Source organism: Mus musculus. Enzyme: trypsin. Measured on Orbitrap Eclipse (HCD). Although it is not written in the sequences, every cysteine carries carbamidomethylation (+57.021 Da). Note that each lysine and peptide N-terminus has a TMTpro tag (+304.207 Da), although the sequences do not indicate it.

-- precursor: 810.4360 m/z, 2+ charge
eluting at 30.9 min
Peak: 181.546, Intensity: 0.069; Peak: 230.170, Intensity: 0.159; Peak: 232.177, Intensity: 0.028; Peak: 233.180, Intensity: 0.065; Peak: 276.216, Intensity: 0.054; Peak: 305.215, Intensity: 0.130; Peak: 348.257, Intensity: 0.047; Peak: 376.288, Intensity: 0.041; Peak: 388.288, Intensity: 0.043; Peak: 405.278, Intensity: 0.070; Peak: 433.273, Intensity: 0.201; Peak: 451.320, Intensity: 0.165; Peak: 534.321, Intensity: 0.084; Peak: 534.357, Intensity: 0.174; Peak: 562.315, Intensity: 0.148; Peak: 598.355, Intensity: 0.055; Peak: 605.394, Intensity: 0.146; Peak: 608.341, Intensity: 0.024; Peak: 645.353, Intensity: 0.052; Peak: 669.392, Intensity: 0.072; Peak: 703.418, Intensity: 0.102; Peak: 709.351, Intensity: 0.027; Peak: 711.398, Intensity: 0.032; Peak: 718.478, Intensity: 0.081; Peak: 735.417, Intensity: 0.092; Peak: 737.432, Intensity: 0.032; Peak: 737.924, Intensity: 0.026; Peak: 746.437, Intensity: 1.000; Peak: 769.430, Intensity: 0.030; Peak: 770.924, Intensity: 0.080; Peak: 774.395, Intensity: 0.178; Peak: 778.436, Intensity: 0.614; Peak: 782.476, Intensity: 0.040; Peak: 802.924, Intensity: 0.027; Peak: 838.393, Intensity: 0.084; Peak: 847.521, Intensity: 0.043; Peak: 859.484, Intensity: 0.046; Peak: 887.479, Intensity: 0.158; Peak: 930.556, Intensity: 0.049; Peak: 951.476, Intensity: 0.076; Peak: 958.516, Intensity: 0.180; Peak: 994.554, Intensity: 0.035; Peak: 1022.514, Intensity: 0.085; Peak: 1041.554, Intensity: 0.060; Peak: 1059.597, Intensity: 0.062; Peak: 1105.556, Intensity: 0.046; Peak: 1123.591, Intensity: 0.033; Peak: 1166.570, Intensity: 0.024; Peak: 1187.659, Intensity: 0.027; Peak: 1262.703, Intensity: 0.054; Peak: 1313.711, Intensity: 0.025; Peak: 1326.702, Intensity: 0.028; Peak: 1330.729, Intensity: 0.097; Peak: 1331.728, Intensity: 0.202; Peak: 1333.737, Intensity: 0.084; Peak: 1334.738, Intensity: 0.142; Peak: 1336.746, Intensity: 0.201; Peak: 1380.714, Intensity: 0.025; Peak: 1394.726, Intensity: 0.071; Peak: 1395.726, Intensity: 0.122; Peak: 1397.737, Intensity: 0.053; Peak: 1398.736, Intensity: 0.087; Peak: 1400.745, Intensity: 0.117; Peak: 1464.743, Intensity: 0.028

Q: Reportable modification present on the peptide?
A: Yes (oxidation on M3 and oxidation on M7).

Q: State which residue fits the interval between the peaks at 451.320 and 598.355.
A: For a gap of 147.035, the match is methionine (M) with oxidation, with residue mass 147.035.

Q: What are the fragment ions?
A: 778.436 (precursor-CH4SO²⁺), 433.273 (b1), 958.516 (b6-CH4SO), 774.395 (b4-CH4SO), 534.357 (y2-CH4SO), 451.320 (y1), 887.479 (b5-CH4SO), 562.315 (b2), 605.394 (y3-CH4SO), 305.215 (whole tag), 1022.514 (b6), 838.393 (b4), 534.321 (a2), 718.478 (y4-CH4SO), 951.476 (b5), 669.392 (y3), 405.278 (a1), 598.355 (y2), 645.353 (b3-CH4SO), 1105.556 (b7-CH4SO), 847.521 (y5-CH4SO), 782.476 (y4), 994.554 (y6-CH4SO), 1123.591 (y7-CH4SO), 709.351 (b3)

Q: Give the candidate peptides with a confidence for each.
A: {"QEM[Oxidation]ELAM[Oxidation]K": "99%"}

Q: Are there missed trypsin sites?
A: It has none.

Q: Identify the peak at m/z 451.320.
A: m/z 451.320 = y1; the last residue (K), charge 1+.

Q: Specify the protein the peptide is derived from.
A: Protein RUFY3 (Rufy3, Q9D394), residues 371 to 378.

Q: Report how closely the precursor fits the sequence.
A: m/z (calc) = 810.4351; error = +1.2 ppm.